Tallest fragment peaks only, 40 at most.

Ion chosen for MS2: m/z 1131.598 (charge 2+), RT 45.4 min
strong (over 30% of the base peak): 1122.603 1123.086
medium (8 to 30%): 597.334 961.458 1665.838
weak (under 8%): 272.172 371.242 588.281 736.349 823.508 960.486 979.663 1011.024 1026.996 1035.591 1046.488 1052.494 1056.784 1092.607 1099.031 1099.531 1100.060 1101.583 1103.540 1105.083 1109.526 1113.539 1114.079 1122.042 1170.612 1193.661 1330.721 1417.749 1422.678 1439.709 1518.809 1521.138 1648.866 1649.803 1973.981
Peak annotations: 272.172 = y(2) +PR; 371.242 = y(3) +V; 597.334 = y(5) +PE; 823.508 = y(7) +LI; 1035.591 = y(9) +PD; 1092.607 = y(10) +G; 1193.661 = y(11) +T; 1330.721 = y(12) +H; 1417.749 = y(13) +S; 960.486 = y(17) 2+; 1011.024 = y(18) 2+ +T; 1170.612 = b(10); 1439.709 = b(13) +GPD; 1665.838 = b(15) +LI; 1422.678 = b(13)-NH3; 1648.866 = b(15)-NH3; 1973.981 = b(18)-NH3; 1122.603 = precursor-H2O 2+; 1123.086 = precursor-NH3 2+
Candidate peptides:
* QLTQNFLSHTGPDLIPEVPR, 99%
Modified residues: none; Chemical formula: C101H160N28O31; Stretches of unproven order: Q1-L2, Q4-L7, P12-D13, P16-E17, P19-R20

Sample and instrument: Conditions of this sample: run type: standard. Tandem mass spectra were obtained by HCD. The sample consists of synthetic peptides.